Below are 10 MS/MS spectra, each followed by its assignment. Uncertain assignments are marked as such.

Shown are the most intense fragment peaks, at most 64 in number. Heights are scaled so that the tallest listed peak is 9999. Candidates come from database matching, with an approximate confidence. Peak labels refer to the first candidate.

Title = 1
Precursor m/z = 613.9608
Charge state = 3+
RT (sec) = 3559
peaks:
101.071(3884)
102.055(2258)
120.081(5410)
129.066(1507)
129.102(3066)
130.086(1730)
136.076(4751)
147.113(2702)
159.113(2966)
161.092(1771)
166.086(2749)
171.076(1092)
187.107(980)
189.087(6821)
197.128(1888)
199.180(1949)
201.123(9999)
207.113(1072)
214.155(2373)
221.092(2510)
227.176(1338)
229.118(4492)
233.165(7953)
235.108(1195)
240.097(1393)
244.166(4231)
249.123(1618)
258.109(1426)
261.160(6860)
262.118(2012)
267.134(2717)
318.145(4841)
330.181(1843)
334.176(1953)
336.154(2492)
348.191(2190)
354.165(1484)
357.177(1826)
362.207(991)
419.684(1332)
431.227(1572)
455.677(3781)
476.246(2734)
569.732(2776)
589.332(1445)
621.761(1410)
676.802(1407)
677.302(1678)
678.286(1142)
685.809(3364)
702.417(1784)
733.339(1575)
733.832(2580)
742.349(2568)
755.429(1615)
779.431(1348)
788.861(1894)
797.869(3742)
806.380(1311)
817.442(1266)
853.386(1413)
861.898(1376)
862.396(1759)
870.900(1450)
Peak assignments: 101.071: imm(Q), 102.055: imm(E), 129.102: y1-H2O, 130.086: y1-NH3, 147.113: y1, 201.123: a2, 229.118: b2, 357.177: b3, 362.207: y3, 476.246: y4, 589.332: y5, 676.802: y12-H2O^2, 677.302: y12-NH3^2, 685.809: y12^2, 702.417: y6, 733.339: y13-H2O^2, 733.832: y13-NH3^2, 742.349: y13^2, 797.869: y14-NH3^2, 806.380: y14^2, 817.442: y7, 861.898: y15-H2O^2, 862.396: y15-NH3^2, 870.900: y15^2
Likeliest peptide: VEQISAEDIDLINSQK + a calcium ion in place of two protons (+37.947 Da) (site open), very likely
Organism: Drosophila melanogaster

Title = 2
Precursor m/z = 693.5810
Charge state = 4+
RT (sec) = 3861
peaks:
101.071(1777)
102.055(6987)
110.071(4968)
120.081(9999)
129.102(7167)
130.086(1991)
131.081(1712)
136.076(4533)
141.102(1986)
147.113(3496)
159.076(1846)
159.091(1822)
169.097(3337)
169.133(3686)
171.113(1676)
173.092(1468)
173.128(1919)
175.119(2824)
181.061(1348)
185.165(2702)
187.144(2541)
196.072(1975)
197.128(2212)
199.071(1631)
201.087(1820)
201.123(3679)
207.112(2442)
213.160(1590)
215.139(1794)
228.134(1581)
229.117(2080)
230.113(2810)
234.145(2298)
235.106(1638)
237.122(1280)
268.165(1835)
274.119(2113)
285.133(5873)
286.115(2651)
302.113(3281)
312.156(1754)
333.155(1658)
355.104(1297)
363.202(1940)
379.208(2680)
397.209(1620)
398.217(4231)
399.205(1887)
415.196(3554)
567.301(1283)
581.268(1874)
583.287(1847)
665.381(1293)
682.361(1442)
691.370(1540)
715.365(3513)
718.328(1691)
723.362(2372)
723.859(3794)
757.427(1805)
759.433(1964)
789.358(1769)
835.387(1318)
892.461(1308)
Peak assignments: 101.071: imm(Q), 102.055: imm(E), 110.071: imm(H), 120.081: imm(F), 129.102: y1-H2O, 130.086: y1-NH3, 147.113: y1, 234.145: y2, 268.165: internal PAV, 285.133: b2, 312.156: internal DPV, 397.209: internal PAVE, 398.217: b3, 665.381: b6, 723.859: y12^2
Likeliest peptide: FHIPAVESAEEDPVDKFHQN(+0.98)VM(+15.99)SK, likely or FHIPAVESAEEDPVDKFHQ(+0.98)NVM(+15.99)SK, long shot

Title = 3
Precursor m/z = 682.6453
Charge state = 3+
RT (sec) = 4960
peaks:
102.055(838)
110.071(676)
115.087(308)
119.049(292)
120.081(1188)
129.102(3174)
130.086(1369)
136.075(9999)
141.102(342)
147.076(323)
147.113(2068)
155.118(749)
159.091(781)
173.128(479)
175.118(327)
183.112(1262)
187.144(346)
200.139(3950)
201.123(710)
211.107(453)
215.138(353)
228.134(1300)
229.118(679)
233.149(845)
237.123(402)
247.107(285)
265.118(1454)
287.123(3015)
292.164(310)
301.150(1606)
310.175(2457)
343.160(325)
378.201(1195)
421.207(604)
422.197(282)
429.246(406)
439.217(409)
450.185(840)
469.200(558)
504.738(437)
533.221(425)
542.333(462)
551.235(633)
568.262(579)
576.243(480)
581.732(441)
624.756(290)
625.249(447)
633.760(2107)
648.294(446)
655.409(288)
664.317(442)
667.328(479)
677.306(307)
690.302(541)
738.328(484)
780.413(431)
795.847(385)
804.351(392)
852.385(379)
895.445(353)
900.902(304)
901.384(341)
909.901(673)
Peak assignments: 102.055: imm(E), 129.102: y1-H2O, 130.086: y1-NH3, 136.075: imm(Y), 147.076: y2-NH3^2, 147.113: y1, 187.144: internal TL-CO, 200.139: a2, 201.123: internal LD-CO, 211.107: b2-NH3, 215.138: internal TL, 228.134: b2, 229.118: internal LD, 292.164: y2-H2O, 310.175: y2, 343.160: b3, 421.207: y3-H2O, 439.217: y3, 551.235: y4-NH3, 568.262: y4, 667.328: y5, 738.328: y12^2, 780.413: y6, 795.847: y13^2, 852.385: y14^2, 895.445: y7, 900.902: y15-H2O^2, 901.384: y15-NH3^2, 909.901: y15^2
Likeliest peptide: NLDLDTLNVDDIVEEYK with a calcium ion in place of two protons (+37.947 Da); the site is not settled, very likely
Organism: Drosophila melanogaster

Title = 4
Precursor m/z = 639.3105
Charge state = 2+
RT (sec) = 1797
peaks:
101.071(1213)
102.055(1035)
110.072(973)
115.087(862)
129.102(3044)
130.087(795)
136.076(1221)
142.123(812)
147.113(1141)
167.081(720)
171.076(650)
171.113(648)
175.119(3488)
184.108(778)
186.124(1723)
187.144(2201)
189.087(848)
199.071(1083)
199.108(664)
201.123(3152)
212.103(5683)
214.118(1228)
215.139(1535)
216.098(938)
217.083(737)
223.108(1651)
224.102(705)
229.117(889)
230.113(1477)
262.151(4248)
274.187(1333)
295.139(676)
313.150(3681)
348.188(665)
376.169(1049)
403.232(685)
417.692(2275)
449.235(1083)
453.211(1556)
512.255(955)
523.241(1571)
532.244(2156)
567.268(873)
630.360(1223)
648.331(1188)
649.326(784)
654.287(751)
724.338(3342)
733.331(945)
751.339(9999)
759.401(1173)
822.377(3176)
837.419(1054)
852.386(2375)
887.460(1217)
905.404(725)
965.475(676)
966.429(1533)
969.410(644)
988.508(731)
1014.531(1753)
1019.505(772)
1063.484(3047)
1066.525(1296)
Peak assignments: 101.071: imm(Q), 175.119: y1, 187.144: a2, 215.139: b2, 295.139: internal TPN-H2O, 313.150: internal TPN, 376.169: y6^2, 417.692: y7-H2O^2, 523.241: y9-H2O^2, 532.244: y9^2, 654.287: y5, 733.331: y6-H2O, 751.339: y6, 852.386: y7, 966.429: y8, 1063.484: y9
Likeliest peptide: ITPNTPTSQM(+31.99)R, very likely
Modified residues: dioxidation on M10; Share of listed intensity explained: 37%; Bonds covered: 6 of 10; Residues the ladder does not order: I1-T2, T7-M10

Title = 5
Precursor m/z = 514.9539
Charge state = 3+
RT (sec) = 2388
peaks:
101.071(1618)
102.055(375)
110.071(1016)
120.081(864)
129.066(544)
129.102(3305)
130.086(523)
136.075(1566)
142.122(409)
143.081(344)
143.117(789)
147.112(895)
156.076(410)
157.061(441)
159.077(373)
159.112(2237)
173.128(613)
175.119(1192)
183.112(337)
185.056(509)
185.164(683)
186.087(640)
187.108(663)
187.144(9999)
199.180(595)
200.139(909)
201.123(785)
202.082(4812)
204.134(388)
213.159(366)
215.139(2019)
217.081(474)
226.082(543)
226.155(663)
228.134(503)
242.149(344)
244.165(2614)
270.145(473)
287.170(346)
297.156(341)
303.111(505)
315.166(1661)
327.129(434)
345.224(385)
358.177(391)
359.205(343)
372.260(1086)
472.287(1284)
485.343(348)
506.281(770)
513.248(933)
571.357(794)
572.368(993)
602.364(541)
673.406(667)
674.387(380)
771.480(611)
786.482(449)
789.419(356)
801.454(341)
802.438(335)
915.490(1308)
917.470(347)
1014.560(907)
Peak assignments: 129.102: y1-H2O, 130.086: y1-NH3, 147.112: y1, 187.144: a2, 215.139: b2, 226.155: y2-H2O, 244.165: y2, 297.156: internal LSN-H2O, 315.166: internal LSN, 372.260: y3, 485.343: y4, 915.490: y8, 1014.560: y9
Likeliest peptide: TLSNIVNN(+0.98)NSIKPK, toss-up or TLSNIVNNN(+0.98)SIKPK, long shot or TLSNIVN(+0.98)NNSIKPK, long shot
Organism: Drosophila melanogaster

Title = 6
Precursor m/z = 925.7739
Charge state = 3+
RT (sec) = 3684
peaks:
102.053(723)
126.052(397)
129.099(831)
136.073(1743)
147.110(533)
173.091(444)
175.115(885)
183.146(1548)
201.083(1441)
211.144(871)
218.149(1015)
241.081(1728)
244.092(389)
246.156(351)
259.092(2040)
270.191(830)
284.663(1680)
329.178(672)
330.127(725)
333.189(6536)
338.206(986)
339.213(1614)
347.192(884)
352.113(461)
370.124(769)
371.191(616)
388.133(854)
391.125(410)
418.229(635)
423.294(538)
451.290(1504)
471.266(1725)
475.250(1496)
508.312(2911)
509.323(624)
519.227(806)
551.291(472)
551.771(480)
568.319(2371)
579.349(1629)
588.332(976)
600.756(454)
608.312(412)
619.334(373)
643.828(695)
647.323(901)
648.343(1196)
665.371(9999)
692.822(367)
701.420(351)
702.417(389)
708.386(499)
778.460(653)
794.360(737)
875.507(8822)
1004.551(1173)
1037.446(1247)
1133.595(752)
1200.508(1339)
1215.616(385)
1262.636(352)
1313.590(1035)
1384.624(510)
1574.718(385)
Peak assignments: 136.073: imm(Y), 175.115: y1, 211.144: internal PI, 241.081: internal EE-H2O, 244.092: internal QD, 246.156: y2, 259.092: internal EE, 270.191: b2, 284.663: y5^2, 330.127: internal AEE, 333.189: y6^2, 339.213: b3-H3PO4, 370.124: internal EEE-H2O, 388.133: internal EEE, 391.125: internal M(+15.99)QD, 471.266: y4, 519.227: b8^2, 551.291: y5-NH3, 551.771: b9-H3PO4^2, 568.319: y5, 600.756: b9^2, 608.312: b10-H3PO4^2, 619.334: a5, 643.828: b11-H3PO4^2, 647.323: b5, 648.343: y6-NH3, 665.371: y6, 692.822: b11^2, 778.460: y7, 794.360: b6, 875.507: y8, 1004.551: y9, 1037.446: b8, 1133.595: y10, 1200.508: b9, 1215.616: b10-H3PO4, 1262.636: y11, 1313.590: b10, 1384.624: b11
Likeliest peptide: RLS(+79.97)PIM(+15.99)QDYIAEEEEPLPPPQAR, near certain
Modified residues: phosphorylation on S3 and oxidation on M6; Share of listed intensity explained: 72%; Bonds covered: 17 of 22; Organism: Drosophila melanogaster; Residues the ladder does not order: R1-L2, S3-I5, Q7-D8, P20-Q21

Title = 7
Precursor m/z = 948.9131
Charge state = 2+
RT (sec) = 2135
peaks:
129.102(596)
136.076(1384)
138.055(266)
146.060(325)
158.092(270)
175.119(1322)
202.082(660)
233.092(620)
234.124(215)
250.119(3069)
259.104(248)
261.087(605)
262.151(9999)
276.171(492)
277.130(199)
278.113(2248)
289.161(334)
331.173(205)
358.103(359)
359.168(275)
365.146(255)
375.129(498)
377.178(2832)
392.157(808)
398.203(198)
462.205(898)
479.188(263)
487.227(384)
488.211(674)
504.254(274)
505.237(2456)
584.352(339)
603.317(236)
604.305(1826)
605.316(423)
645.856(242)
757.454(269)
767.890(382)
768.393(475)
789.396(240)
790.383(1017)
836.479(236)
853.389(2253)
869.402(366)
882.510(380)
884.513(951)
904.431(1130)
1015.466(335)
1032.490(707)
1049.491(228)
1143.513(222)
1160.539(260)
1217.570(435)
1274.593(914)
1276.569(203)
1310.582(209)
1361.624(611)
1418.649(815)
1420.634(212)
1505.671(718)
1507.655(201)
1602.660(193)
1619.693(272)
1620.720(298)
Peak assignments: 136.076: imm(Y), 158.092: y1-NH3, 175.119: y1, 202.082: internal NS, 250.119: a2, 259.104: internal NSG, 261.087: b2-NH3, 262.151: y2, 278.113: b2, 359.168: y3-H2O, 365.146: internal YNS, 375.129: b3-NH3, 377.178: y3, 392.157: b3, 479.188: b4, 487.227: y4-H2O, 488.211: y4-NH3, 505.237: y4, 604.305: y5, 790.383: y6, 904.431: y7, 1015.466: y8-NH3, 1032.490: y8, 1143.513: y9-NH3, 1160.539: y9, 1217.570: y10, 1274.593: y11, 1361.624: y12, 1418.649: y13, 1505.671: y14
Likeliest peptide: NYNSGSGGQQNWVQN(+0.98)SR, near certain
Modified residues: deamidation on N15; Share of listed intensity explained: 73%; Bonds covered: 15 of 16; Residues the ladder does not order: N1-Y2

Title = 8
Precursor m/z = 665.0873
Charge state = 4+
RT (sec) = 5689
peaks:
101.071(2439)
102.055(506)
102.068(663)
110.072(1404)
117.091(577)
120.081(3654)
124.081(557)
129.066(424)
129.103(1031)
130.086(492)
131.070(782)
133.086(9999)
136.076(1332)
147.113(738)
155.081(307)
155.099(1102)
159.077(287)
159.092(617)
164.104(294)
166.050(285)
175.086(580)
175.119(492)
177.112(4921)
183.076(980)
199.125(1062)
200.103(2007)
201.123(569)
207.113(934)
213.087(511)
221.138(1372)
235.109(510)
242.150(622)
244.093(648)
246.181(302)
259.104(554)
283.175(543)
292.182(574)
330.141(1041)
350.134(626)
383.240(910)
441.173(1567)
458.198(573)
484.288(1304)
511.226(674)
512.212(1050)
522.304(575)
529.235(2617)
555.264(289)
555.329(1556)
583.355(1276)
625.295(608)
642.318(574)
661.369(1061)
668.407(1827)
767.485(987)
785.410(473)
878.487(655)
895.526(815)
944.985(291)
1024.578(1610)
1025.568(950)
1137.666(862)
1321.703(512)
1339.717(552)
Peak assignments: 101.071: imm(Q), 102.055: imm(E), 110.072: imm(H), 120.081: imm(F), 129.103: y1-H2O, 130.086: y1-NH3, 147.113: y1, 159.077: internal AS, 159.092: imm(W), 183.076: b2-NH3, 200.103: b2, 207.113: internal SF-CO, 235.109: internal SF, 242.150: internal LQ, 244.093: internal DQ, 246.181: y2, 259.104: internal SGN, 330.141: internal SGNA, 350.134: internal SFD, 383.240: y3, 441.173: b5-NH3, 458.198: b5, 484.288: y4, 511.226: b6-H2O, 512.212: b6-NH3, 529.235: b6, 555.329: y5, 625.295: b7-NH3, 642.318: b7, 661.369: y11-H2O^2, 668.407: y6, 767.485: y7, 895.526: y8, 1024.578: y9, 1137.666: y10
Likeliest peptide: AQSGNALQASFDQW(+15.99)LEQVLATHVK, likely

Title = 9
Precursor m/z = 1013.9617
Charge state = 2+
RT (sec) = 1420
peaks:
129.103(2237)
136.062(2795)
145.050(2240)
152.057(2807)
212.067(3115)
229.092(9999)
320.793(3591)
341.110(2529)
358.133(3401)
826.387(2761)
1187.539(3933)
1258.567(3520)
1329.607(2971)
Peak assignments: 129.103: y1-H2O, 212.067: b2-NH3, 229.092: b2, 341.110: b3-NH3, 358.133: b3, 826.387: y17-H2O^2, 1187.539: y11, 1258.567: y12, 1329.607: y13
Likeliest peptide: NNEPATAAAGQN(+0.98)QANQNANK, long shot or NNEPATAAAGQNQAN(+0.98)QNANK, long shot or NNEPATAAAGQNQANQNAN(+0.98)K, long shot or NNEPATAAAGQNQANQN(+0.98)ANK, long shot

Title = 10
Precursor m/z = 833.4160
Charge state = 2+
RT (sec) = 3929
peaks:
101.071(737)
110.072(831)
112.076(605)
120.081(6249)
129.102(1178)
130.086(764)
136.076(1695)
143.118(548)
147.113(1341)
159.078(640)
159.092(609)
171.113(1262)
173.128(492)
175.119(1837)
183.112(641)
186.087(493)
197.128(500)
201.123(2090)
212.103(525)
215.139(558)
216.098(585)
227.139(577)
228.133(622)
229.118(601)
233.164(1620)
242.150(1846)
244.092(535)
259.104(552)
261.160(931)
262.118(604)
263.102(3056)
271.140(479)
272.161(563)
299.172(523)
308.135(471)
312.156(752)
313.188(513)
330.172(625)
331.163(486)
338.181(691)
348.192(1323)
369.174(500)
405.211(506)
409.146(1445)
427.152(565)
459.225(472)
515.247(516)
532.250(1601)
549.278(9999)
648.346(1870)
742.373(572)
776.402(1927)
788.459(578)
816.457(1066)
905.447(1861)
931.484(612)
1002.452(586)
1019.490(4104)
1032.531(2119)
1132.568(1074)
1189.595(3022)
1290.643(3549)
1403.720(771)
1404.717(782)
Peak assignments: 101.071: imm(Q), 120.081: imm(F), 136.076: imm(Y), 143.118: internal GL-CO, 171.113: internal GL, 175.119: y1, 197.128: internal VP, 201.123: internal N(+0.98)L-CO, 212.103: internal PN, 215.139: internal LT, 216.098: internal NE-CO, 228.133: internal LN, 229.118: internal N(+0.98)L, 244.092: internal NE, 263.102: b2, 272.161: internal LTG, 338.181: y2, 348.192: a3, 459.225: b4-H2O, 532.250: y4-NH3, 549.278: y4, 648.346: y5, 776.402: y6, 905.447: y7, 1019.490: y8, 1132.568: y9, 1189.595: y10, 1290.643: y11, 1403.720: y12, 1404.717: y12 isotope
Likeliest peptide: FN(+0.98)LTGLNEQVPNYR, very likely
Modified residues: deamidation on N2; Share of listed intensity explained: 67%; Bonds covered: 11 of 13; Residues the ladder does not order: F1-N2, P11-N12

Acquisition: Taxonomy: Drosophila melanogaster. Protease: trypsin. Instrument: Q Exactive; fragmentation: HCD.